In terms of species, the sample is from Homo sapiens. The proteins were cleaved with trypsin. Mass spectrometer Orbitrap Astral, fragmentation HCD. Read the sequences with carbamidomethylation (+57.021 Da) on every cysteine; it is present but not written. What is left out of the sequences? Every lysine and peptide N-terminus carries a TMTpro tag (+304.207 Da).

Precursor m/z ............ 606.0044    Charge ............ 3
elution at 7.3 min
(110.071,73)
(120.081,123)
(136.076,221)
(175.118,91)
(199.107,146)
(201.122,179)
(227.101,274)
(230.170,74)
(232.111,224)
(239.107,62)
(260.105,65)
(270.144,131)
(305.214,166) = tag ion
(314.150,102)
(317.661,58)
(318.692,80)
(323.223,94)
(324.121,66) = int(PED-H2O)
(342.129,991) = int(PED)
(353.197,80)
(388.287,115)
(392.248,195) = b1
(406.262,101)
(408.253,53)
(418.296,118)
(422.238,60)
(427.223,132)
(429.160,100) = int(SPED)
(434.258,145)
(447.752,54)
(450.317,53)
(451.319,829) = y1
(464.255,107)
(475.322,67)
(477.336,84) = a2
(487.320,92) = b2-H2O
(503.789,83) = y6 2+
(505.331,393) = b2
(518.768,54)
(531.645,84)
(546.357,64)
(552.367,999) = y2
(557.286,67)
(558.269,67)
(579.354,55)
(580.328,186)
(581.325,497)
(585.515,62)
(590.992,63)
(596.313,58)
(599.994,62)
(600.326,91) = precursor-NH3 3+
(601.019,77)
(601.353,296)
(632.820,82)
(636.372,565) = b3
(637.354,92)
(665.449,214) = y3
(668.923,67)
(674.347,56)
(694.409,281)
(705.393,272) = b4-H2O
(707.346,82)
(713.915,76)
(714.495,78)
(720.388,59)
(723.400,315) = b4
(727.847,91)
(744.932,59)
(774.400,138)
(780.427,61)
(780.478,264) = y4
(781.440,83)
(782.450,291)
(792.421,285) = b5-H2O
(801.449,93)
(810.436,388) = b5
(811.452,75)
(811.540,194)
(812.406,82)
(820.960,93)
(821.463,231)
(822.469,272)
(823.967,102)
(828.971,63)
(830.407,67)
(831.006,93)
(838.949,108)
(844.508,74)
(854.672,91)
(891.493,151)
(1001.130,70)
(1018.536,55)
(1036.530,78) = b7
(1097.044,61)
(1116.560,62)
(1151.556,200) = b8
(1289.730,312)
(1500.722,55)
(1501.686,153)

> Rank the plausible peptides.
SLMSSPEDLTK
Reliability: 0.99